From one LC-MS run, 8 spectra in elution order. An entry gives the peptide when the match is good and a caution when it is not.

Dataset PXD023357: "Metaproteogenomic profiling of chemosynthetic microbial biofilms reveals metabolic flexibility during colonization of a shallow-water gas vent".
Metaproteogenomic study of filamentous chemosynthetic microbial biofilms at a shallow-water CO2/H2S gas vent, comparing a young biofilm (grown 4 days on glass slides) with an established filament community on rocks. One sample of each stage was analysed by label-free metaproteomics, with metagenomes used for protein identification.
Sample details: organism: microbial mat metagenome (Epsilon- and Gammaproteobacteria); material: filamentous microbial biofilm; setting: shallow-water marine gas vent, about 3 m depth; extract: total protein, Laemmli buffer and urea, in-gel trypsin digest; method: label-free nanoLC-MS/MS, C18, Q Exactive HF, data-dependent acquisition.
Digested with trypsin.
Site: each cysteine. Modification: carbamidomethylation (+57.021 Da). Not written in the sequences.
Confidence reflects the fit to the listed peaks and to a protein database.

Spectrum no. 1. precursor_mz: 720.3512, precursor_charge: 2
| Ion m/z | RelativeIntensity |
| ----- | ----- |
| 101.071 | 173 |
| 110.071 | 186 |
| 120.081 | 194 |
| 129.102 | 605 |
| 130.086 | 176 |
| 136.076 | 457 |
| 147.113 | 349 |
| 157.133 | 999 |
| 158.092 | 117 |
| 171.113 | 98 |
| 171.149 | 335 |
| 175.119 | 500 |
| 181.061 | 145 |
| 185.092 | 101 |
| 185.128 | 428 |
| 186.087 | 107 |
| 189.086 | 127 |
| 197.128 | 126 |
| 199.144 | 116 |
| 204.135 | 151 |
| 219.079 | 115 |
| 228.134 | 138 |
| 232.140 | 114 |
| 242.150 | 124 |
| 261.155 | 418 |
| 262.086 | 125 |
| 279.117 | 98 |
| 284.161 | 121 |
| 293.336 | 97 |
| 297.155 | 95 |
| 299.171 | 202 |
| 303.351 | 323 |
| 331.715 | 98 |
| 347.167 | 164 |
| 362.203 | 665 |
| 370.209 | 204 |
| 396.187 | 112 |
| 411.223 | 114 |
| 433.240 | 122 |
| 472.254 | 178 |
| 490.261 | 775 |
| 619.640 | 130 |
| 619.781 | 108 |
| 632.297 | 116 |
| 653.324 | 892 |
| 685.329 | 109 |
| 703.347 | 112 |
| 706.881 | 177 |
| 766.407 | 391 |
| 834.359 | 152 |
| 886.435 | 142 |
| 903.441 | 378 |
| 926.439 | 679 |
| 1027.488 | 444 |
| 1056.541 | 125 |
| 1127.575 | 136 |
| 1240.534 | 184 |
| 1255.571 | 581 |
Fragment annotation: 129.102 = y1-H2O | 130.086 = y1-NH3 | 136.076 = immonium Y | 147.113 = y1 | 157.133 = a2 | 171.113 = int. LG | 185.128 = b2 | 204.135 = y2 | 228.134 = int. LGG | 242.150 = b3 | 261.155 = y3 | 262.086 = int. TC | 299.171 = b4 | 362.203 = y4 | 396.187 = b5-NH3 | 433.240 = y5 | 472.254 = y6-H2O | 490.261 = y6 | 619.781 = y13-NH3++ | 653.324 = y7 | 766.407 = y8 | 926.439 = y9 | 1027.488 = y10 | 1255.571 = y13
Best hit: ALGGNTCLYGATGGK 0.99
Error: +0.3 ppm
Matched intensity: 62%
Backbone bonds with an ion: 13 of 14

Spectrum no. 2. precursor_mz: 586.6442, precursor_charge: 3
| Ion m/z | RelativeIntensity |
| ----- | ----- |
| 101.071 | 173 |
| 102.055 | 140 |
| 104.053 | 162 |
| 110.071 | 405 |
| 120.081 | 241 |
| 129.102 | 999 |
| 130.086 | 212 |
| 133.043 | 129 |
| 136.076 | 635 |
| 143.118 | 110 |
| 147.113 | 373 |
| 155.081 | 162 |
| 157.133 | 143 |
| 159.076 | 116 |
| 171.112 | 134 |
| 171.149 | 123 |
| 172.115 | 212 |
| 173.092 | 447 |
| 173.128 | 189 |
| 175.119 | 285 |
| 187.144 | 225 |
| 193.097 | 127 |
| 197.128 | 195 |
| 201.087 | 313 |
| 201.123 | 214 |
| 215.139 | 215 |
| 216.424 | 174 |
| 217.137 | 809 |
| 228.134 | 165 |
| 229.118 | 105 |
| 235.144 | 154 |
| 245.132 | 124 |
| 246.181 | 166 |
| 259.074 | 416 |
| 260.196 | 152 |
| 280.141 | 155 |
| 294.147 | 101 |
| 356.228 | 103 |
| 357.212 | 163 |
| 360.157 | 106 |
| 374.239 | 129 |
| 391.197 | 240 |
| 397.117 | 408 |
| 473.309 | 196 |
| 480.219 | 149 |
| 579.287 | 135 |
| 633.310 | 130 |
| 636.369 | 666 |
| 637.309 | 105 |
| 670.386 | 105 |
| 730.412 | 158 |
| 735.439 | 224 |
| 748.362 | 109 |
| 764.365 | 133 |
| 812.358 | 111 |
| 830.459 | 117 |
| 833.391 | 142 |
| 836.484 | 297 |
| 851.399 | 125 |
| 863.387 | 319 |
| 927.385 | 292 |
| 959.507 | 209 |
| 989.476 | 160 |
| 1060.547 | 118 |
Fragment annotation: 102.055 = immonium E | 110.071 = immonium H | 129.102 = y1-H2O | 130.086 = y1-NH3 | 136.076 = immonium Y | 147.113 = y1 | 260.196 = y2 | 637.309 = y12++ | 730.412 = y7
Best hit: LKELGYDAHAVNEGLK picked at isotope +1 0.55

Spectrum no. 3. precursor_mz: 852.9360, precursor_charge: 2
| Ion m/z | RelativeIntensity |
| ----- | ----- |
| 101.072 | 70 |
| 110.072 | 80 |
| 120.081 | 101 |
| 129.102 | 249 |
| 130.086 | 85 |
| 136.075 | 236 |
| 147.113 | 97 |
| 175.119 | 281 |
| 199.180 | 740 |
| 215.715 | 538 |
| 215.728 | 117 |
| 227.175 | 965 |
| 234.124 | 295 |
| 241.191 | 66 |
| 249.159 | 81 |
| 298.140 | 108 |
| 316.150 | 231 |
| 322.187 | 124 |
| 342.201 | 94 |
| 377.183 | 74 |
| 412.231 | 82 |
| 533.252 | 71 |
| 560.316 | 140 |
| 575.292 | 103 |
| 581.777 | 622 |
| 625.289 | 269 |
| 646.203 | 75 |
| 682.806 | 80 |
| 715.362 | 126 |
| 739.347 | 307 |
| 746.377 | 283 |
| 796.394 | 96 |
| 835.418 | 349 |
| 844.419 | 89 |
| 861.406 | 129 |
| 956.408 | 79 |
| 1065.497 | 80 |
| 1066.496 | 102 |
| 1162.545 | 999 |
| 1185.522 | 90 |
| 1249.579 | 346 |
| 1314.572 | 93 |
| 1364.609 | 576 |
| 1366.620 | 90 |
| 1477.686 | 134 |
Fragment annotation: 101.072 = immonium Q | 120.081 = immonium F | 129.102 = y1-H2O | 130.086 = y1-NH3 | 147.113 = y1 | 199.180 = a2 | 227.175 = b2 | 298.140 = int. IDS-H2O | 316.150 = int. IDS | 342.201 = int. LID | 533.252 = y9++ | 560.316 = y4 | 581.777 = y10++ | 625.289 = y11++ | 682.806 = y12++ | 739.347 = y13++ | 746.377 = y6 | 861.406 = y7 | 1065.497 = y9 | 1066.496 = y9 iso1 | 1162.545 = y10 | 1249.579 = y11 | 1364.609 = y12 | 1477.686 = y13
Best hit: ILIDSPGFDADEQRK picked at isotope +1 0.99
Matched intensity: 68%
Backbone bonds with an ion: 9 of 14

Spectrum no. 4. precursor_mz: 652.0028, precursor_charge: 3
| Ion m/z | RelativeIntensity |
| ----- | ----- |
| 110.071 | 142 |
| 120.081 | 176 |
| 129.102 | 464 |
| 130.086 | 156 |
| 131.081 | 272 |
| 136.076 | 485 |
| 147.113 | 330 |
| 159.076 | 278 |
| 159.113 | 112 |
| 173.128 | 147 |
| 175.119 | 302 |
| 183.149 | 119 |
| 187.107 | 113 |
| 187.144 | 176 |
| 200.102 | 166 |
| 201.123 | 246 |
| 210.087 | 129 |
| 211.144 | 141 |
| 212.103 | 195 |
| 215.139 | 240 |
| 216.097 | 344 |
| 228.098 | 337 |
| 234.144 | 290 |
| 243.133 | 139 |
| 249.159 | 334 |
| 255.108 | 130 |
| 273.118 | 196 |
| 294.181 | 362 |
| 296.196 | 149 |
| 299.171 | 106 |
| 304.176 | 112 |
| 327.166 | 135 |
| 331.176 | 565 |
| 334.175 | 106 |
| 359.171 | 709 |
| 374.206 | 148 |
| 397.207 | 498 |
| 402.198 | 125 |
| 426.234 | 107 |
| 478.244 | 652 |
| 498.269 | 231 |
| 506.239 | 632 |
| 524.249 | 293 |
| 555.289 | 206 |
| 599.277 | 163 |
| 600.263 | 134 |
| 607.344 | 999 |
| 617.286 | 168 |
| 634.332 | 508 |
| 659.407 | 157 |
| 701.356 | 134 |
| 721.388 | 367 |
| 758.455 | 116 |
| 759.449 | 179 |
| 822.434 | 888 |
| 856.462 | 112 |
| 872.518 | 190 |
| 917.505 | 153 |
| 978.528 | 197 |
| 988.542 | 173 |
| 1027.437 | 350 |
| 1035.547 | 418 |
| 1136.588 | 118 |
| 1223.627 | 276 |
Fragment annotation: 129.102 = y1-H2O | 130.086 = y1-NH3 | 131.081 = a2 | 136.076 = immonium Y | 147.113 = y1 | 159.076 = b2 | 228.098 = b3-H2O | 234.144 = y2 | 255.108 = int. GNT-H2O | 273.118 = int. GNT | 304.176 = y5++ | 327.166 = b4-H2O | 374.206 = a5 | 397.207 = y3 | 402.198 = b5 | 599.277 = b7-H2O | 600.263 = b7-NH3 | 607.344 = y5 | 617.286 = b7 | 721.388 = y6
Best hit: ASSVGNTVSSGGVQNPIYSK picked at isotope +2 0.90
Matched intensity: 34%
Backbone bonds with an ion: 8 of 19

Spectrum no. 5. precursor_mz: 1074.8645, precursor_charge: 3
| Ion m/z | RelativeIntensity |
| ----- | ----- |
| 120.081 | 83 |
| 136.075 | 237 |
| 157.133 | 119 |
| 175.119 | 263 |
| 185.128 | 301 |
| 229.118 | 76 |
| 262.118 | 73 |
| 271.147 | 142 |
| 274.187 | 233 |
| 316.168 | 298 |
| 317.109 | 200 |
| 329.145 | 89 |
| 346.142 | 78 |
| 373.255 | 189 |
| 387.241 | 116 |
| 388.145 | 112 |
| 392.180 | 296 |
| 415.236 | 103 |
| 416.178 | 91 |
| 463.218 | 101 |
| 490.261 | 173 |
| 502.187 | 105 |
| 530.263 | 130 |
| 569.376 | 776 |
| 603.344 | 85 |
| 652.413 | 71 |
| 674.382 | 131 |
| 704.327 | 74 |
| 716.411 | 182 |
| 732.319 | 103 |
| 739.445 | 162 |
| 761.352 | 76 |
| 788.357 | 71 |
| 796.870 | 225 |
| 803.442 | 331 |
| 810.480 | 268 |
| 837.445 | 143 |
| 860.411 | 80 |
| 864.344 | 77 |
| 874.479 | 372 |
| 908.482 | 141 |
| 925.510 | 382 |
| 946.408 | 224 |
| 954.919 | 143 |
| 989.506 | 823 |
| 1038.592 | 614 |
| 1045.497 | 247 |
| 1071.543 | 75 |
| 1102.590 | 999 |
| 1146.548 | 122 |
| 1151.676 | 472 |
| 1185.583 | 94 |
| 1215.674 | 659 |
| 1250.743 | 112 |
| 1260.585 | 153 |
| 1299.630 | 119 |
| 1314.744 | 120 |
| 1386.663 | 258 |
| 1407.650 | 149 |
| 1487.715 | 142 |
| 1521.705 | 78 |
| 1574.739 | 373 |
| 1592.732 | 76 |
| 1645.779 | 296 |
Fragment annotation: none made
Best hit: none found

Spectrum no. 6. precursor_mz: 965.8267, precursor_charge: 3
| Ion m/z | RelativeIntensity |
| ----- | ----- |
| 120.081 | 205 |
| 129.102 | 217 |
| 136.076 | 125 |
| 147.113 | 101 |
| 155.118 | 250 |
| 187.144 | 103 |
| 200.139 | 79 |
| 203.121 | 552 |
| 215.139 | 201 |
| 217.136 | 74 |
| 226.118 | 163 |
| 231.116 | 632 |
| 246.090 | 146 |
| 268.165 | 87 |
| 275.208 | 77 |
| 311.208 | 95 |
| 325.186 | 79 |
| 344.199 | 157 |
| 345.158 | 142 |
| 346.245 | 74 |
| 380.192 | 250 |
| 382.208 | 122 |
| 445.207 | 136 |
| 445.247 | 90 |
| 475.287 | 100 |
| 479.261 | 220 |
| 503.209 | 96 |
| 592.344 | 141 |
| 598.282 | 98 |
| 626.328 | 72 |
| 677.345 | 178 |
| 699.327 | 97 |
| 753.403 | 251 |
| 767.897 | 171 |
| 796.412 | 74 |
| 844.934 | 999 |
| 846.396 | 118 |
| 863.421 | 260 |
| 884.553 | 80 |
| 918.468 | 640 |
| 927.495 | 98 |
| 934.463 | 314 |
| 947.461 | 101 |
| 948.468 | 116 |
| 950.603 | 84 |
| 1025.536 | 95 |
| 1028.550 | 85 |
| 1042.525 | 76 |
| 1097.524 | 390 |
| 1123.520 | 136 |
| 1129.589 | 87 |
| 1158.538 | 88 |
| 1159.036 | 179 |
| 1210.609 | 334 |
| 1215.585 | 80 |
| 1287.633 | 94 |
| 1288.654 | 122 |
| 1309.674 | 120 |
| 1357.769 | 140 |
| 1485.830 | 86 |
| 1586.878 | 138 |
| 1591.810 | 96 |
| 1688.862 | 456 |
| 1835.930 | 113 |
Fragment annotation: none made
Best hit: unknown

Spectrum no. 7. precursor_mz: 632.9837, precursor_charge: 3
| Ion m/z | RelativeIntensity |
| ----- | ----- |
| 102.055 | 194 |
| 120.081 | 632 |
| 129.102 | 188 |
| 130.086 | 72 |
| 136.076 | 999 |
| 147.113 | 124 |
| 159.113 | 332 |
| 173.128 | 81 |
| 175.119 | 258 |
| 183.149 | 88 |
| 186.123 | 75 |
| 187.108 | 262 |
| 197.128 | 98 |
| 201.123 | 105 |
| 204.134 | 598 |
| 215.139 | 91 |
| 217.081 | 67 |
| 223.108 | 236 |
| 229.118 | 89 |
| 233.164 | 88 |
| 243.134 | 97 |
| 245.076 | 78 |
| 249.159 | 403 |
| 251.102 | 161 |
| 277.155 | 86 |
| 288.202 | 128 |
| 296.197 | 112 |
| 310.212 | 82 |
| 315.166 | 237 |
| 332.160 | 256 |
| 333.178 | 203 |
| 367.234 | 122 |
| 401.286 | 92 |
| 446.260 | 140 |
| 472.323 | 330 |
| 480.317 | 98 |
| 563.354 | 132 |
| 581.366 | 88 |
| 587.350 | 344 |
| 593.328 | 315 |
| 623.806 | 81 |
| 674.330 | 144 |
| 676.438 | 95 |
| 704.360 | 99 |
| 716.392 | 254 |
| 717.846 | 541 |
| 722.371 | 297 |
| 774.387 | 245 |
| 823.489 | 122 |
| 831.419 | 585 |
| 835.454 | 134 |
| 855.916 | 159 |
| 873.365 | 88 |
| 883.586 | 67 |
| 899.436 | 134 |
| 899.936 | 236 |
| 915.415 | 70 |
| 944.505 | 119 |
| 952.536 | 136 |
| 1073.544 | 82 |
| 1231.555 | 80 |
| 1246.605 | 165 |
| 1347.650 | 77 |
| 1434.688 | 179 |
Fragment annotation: none made
Best hit: no reliable match

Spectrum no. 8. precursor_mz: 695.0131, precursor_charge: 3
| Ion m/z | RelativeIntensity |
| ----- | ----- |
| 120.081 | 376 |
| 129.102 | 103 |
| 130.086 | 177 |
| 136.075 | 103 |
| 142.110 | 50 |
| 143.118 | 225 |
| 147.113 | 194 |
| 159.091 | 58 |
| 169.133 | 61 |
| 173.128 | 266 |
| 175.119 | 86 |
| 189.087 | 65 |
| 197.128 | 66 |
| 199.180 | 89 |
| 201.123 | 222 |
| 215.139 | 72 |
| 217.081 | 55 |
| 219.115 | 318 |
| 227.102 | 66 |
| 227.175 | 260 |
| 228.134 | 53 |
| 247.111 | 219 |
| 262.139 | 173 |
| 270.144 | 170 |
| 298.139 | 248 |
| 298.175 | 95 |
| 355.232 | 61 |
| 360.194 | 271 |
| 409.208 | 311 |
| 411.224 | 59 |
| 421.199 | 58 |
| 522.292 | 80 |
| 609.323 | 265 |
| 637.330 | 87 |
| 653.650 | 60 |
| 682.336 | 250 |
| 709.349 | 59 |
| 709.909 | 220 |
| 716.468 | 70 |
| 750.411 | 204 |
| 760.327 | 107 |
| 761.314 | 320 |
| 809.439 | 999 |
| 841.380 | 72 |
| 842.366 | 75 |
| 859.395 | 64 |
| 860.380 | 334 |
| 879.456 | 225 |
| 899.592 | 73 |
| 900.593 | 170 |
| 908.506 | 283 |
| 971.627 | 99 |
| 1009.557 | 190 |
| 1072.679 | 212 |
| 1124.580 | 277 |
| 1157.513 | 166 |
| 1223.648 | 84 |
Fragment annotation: 120.081 = immonium F | 129.102 = y1-H2O | 130.086 = y1-NH3 | 147.113 = y1 | 173.128 = int. TV-CO | 189.087 = int. DT-CO | 201.123 = int. TV | 217.081 = int. DT | 219.115 = a2 | 247.111 = b2 | 262.139 = y2 | 360.194 = b3 | 409.208 = y3 | 411.224 = b4-CH4SO | 522.292 = y4 | 609.323 = y5 | 761.314 = b8 | 809.439 = y7 | 842.366 = b9-H2O | 860.380 = b9 | 908.506 = y8 | 1009.557 = y9 | 1124.580 = y10 | 1157.513 = b12-H2O | 1223.648 = y11
Best hit: M[Oxidation]VIDGGN[Deamidated]GVVDTVISSIFDK 0.90
Error: -0.8 ppm
Matched intensity: 61%
Backbone bonds with an ion: 13 of 19